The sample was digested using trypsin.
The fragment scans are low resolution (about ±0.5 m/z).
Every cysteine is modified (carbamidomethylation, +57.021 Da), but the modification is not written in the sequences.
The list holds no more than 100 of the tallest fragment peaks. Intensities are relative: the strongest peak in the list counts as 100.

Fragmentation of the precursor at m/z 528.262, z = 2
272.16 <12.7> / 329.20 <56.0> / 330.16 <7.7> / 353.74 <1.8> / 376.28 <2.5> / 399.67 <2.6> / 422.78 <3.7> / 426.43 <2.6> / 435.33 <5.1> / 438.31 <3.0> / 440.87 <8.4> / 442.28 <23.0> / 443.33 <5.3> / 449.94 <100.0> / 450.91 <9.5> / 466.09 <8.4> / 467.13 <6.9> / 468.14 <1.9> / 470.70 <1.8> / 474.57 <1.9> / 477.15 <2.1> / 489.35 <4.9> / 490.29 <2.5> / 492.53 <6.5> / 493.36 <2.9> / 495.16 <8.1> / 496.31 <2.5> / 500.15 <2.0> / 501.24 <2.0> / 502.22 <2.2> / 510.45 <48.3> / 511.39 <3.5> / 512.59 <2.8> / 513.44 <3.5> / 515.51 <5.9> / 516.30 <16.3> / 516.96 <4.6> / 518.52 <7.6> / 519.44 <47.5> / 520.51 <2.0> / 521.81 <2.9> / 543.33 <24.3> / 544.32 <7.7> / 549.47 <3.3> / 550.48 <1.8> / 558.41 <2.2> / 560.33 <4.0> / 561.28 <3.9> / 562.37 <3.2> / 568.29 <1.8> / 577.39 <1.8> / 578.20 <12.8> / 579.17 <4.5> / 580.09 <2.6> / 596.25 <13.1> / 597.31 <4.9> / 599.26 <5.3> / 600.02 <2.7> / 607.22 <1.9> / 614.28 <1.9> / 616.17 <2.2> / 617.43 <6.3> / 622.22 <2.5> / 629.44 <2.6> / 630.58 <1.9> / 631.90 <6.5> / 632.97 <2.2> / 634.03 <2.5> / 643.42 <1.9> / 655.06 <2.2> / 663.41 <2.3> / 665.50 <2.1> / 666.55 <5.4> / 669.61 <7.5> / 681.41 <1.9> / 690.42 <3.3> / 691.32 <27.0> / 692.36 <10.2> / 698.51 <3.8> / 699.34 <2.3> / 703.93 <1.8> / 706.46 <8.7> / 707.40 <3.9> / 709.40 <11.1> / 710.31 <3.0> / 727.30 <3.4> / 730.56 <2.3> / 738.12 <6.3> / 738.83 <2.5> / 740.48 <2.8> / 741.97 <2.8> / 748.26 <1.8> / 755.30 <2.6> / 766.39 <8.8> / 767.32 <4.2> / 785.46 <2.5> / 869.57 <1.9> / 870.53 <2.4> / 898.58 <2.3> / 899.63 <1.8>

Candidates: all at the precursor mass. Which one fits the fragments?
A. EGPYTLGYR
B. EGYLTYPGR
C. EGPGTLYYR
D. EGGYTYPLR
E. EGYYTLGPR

E.

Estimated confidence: very high
Assignments:
* 272.16 = y2+
* 329.20 = y3+
* 442.28 = y4+
* 543.33 = y5+
* 706.46 = y6+
* 614.28 = b5+
* 727.30 = b6+
* 495.16 = b4-H2O+
* 596.25 = b5-H2O+
* 709.40 = b6-H2O+
* 766.39 = b7-H2O+
* 519.44 = prec-H2O++
* 443.33 = y4+ isotope
* 496.31 = b4-H2O+ isotope
* 544.32 = y5+ isotope
* 597.31 = b5-H2O+ isotope
* 707.40 = y6+ isotope
* 710.31 = b6-H2O+ isotope
* 767.32 = b7-H2O+ isotope